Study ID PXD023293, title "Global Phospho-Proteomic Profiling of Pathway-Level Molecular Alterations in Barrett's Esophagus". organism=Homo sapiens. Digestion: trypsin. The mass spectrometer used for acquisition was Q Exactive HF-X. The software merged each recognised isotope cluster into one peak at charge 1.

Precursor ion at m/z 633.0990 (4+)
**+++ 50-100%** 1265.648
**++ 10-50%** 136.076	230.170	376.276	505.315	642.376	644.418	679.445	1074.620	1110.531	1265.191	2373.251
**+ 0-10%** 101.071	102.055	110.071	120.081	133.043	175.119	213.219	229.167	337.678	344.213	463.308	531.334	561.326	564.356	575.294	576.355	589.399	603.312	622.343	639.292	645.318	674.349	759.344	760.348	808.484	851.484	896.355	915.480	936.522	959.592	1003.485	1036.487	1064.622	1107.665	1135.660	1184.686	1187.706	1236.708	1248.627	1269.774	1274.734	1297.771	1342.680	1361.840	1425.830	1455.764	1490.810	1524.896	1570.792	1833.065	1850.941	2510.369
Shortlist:
  [+229.1629]-K[+229.1629]SLGDDISSETSGDFRK[+229.1629] [99%]
Molecular formula: C100[13C]12H184N25[15N]3O37; Matched intensity: 28%; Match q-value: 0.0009; Source protein: Annexin A3 (ANXA3, P12429); Residues: 138-154; Species: Homo sapiens; Measured neutral mass: 2528.367 Da; Residues the ladder does not order: K1-D5, S9-E10, T11-D14, F15-R16
Annotation: imm. E at 102.055, imm. F at 120.081, whole tag at 230.170, y1 at 376.276, y3 at 679.445, b5 at 959.592, b6 at 1074.620, b7 at 1187.706, parent^2 at 1265.191, b8 at 1274.734, y10 at 1342.680, y11 at 1455.764, b10 at 1490.810, y12 at 1570.792, b14 at 1850.941